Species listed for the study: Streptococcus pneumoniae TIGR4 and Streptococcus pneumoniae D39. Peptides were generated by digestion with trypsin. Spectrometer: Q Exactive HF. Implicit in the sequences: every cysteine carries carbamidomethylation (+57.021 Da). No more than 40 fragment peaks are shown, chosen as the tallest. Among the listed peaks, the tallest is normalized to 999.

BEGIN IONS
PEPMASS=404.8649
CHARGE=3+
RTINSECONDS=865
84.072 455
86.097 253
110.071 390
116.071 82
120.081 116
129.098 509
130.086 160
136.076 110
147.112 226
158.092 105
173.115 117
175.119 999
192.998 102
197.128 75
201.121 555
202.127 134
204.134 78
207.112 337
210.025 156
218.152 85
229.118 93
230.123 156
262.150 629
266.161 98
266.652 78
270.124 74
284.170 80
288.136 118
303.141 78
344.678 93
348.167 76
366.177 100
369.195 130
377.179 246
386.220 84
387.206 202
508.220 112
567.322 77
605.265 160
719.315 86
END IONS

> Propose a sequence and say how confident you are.
* DIHKNPMDSR (prob. 99%)

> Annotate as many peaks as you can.
immonium L/I: 86.097
immonium H: 110.071
y1-NH3: 158.092
y1: 175.119
a2: 201.121
a2 isotope: 202.127
b2: 229.118
y2: 262.150
internal HK: 266.161
y5 2+: 303.141
b6-NH3 2+: 344.678
b3-H2O: 348.167
b3: 366.177
y3: 377.179
y4: 508.220
y5: 605.265
y6: 719.315

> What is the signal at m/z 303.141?
m/z 303.141: y5 2+, the last 5 residues (PMDSR), charge 2+.

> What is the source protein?
DNA-directed RNA polymerase subunit beta (rpoB, Q04IK6, Streptococcus pneumoniae), residues 224 to 233.

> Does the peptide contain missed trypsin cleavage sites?
1; cleavage was missed after K4.

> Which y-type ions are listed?
y1, y2, y3, y4, y5 and y6.